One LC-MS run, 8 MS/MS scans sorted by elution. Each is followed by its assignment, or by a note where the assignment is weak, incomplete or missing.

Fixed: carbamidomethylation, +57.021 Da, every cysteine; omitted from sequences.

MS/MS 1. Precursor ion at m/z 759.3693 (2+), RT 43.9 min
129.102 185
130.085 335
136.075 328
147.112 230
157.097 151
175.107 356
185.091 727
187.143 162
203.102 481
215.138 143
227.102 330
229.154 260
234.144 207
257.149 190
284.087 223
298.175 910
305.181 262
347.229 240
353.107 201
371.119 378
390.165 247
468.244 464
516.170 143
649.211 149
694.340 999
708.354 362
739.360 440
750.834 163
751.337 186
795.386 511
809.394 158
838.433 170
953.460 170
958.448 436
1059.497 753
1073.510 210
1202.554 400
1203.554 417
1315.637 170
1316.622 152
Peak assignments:
mz,ion
129.102,y1-H2O
130.085,y1-NH3
136.075,Y immonium
147.112,y1
175.107,a2
185.091,b2-H2O
187.143,internal TL-CO
203.102,b2
215.138,internal TL
227.102,internal PE
229.154,internal LE(+14.02)-CO
234.144,y2
257.149,internal LE(+14.02)
298.175,b3-H2O
305.181,y3
390.165,internal PEY
468.244,y4
694.340,y6
795.386,y7
958.448,y8
1059.497,y9
1202.554,y10
1203.554,y10 isotope
1315.637,y11
Candidate: TTLE(+14.02)TYTPEYASK
Confidence: 90%
Mass error: -3.7 ppm
Intensity explained: 73%
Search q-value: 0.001
Source protein: F420-dependent formate dehydrogenase 1 subunit alpha (fdhA1, Q6LXQ1)

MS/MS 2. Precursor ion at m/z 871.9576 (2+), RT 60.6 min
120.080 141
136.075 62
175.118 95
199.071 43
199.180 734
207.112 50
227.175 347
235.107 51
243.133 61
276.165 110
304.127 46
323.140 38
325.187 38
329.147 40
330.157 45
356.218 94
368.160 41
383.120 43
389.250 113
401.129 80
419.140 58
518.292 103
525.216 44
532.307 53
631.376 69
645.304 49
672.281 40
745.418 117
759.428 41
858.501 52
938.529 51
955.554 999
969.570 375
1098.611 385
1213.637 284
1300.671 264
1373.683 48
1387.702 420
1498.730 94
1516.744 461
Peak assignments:
mz,ion
175.118,y1
199.180,a2
227.175,b2
243.133,internal IE
276.165,y2
325.187,internal PLN
356.218,b3
389.250,y3
419.140,internal ESSD
518.292,y4
631.376,y5
645.304,b6
745.418,y6
858.501,y7
938.529,y8-NH3
955.554,y8
1098.611,y9
1213.637,y10
1300.671,y11
1387.702,y12
1498.730,y13-H2O
1516.744,y13
Candidate: LIESSDE(+14.02)PLNLEITR
Confidence: 90%
Mass error: -5.2 ppm
Intensity explained: 80%
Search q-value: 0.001
Source protein: Abortive phage infection protein C-terminal domain-containing protein (MMP0481, Q6LZZ2)

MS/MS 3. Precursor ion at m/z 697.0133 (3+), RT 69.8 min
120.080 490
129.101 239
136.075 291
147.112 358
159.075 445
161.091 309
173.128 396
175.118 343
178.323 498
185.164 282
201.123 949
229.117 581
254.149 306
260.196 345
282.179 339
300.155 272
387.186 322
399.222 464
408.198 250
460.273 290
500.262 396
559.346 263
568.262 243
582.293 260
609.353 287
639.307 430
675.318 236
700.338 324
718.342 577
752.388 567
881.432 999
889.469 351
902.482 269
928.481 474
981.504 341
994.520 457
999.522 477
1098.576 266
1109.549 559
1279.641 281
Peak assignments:
mz,ion
161.091,y2
282.179,internal API
300.155,b3
387.186,internal ASLD
399.222,b4
700.338,b7-H2O
718.342,b7
928.481,b9
981.504,b10-H2O
999.522,b10
1098.576,b11
Candidate: EAVVM(+15.99)TAPIAVLDSEASLDAA
Confidence: 90%
Mass error: -5.5 ppm
Intensity explained: 26%
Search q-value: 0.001
Cleavage: one end was not made by the enzyme

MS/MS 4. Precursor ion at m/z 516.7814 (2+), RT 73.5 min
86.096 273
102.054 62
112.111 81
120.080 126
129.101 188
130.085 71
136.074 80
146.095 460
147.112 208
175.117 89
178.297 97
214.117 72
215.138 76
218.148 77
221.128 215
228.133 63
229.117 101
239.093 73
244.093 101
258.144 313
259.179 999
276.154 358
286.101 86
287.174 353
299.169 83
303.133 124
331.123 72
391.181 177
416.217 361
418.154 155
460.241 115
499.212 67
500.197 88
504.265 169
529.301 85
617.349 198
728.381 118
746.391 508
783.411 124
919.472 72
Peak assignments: none made
Candidate: none found

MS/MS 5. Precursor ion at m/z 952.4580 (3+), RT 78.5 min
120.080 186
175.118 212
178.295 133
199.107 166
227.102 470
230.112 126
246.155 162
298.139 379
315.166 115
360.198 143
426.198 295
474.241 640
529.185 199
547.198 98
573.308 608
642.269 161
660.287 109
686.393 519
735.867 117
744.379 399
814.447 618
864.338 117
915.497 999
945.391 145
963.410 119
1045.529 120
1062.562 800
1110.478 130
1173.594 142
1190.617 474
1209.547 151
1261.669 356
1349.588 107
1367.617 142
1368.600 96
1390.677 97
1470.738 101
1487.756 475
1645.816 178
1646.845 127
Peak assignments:
mz,ion
120.080,F immonium
175.118,y1
199.107,internal TP
227.102,internal PE
230.112,internal TQ
246.155,y2
298.139,internal PEA
360.198,y3
426.198,internal PEAQ
474.241,y4
529.185,b6-H2O
547.198,b6
573.308,y5
642.269,b7-H2O
660.287,b7
686.393,y6
735.867,y13-NH3 2+
744.379,y13 2+
814.447,y7
864.338,b9
915.497,y8
945.391,b10-H2O
963.410,b10
1045.529,y9-NH3
1062.562,y9
1110.478,b11
1173.594,y10-NH3
1190.617,y10
1209.547,b12
1261.669,y11
1349.588,b14-H2O
1367.617,b14
1470.738,y13-NH3
1487.756,y13
1645.816,y15
Candidate: DSN(+0.98)GATIGM(+15.99)VFVGTPEAQFTQLVNNAR with an M+1 precursor
Confidence: 90%
Intensity explained: 95%

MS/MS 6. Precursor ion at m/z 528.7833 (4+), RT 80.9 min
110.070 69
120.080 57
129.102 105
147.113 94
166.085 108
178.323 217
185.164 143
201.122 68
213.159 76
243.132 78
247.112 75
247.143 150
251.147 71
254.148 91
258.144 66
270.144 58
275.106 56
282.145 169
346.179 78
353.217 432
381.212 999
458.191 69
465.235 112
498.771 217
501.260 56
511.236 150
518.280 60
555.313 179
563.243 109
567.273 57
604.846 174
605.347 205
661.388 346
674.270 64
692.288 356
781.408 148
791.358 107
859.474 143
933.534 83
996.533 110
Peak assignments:
mz,ion
110.070,H immonium
129.102,y1-H2O
147.113,y1
258.144,y2-H2O
498.771,y8 2+
501.260,y4-NH3
518.280,y4
555.313,y9 2+
563.243,b4
604.846,y10 2+
605.347,y10 2+ isotope
661.388,y11 2+
674.270,b5-H2O
692.288,b5
791.358,b6
859.474,y7
996.533,y8
Candidate: KW(+31.99)TDEVLVLHEVLEIEK
Confidence: 85%
Mass error: -5.2 ppm
Intensity explained: 41%
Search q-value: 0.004

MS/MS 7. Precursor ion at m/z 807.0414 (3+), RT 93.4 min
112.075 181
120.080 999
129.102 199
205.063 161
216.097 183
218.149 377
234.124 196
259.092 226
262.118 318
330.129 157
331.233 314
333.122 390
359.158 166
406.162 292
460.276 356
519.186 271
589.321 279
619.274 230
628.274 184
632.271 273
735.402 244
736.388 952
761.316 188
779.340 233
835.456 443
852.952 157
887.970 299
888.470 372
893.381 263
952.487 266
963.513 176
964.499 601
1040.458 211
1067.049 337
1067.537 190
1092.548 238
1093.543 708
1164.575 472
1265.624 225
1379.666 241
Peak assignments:
mz,ion
120.080,F immonium
129.102,y1-H2O
205.063,b2
216.097,internal NT
218.149,y2
234.124,internal FN-CO
259.092,internal EE
262.118,internal FN
330.129,internal AEE
331.233,y3
333.122,b3
406.162,internal FQ(+0.98)E
460.276,y4
519.186,b5
589.321,y5
632.271,b6
736.388,y6
779.340,b7
835.456,y7
893.381,b8
964.499,y8
1040.458,b9
1093.543,y9
1164.575,y10
1265.624,y11
1379.666,y12
Candidate: M(+15.99)GQGELFNFNTAEEVFQ(+0.98)EIAK
Confidence: 99%
Mass error: -1.1 ppm
Intensity explained: 74%
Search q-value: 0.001
Source protein: F420-dependent formate dehydrogenase 1 subunit alpha (fdhA1, Q6LXQ1)

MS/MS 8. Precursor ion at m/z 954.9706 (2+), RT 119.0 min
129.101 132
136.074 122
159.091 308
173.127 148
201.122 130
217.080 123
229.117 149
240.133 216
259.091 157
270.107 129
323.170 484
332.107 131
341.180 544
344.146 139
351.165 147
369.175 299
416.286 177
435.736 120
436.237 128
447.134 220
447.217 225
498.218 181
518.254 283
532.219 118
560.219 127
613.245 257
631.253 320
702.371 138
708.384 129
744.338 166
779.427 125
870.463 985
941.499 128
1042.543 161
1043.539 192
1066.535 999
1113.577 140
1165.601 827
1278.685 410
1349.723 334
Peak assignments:
mz,ion
129.101,y1-H2O
136.074,Y immonium
201.122,internal DL-CO
217.080,b2
229.117,internal DL
332.107,b3
344.146,internal DDL
416.286,y4
447.134,b4
532.219,a5
560.219,b5
613.245,b6-H2O
631.253,b6
708.384,y6
744.338,b7
779.427,y7
1066.535,y10
1165.601,y11
1278.685,y12
1349.723,y13
Candidate: TDDDLAIVGTEAYEGVIK
Confidence: 99%
Mass error: -5.1 ppm
Intensity explained: 50%
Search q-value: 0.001
Source protein: S-layer protein (slp, Q6M088)
Cleavage: one end was not made by the enzyme

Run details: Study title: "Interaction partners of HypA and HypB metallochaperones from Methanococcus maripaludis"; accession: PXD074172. The sample was sourced from Methanococcus maripaludis. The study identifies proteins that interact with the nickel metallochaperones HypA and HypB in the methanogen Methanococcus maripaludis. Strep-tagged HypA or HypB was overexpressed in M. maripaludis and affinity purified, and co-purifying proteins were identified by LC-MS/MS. Strep-tagged bait proteins purified on Strep-Tactin resin; bait-containing fractions combined and processed (some as gel bands); LC-MS/MS on Orbitrap Fusion Lumos. Experimental condition: material: Strep-Tactin affinity-purified protein complexes. The proteins underwent trypsin digestion. Mass spectrometer used: Orbitrap Fusion Lumos.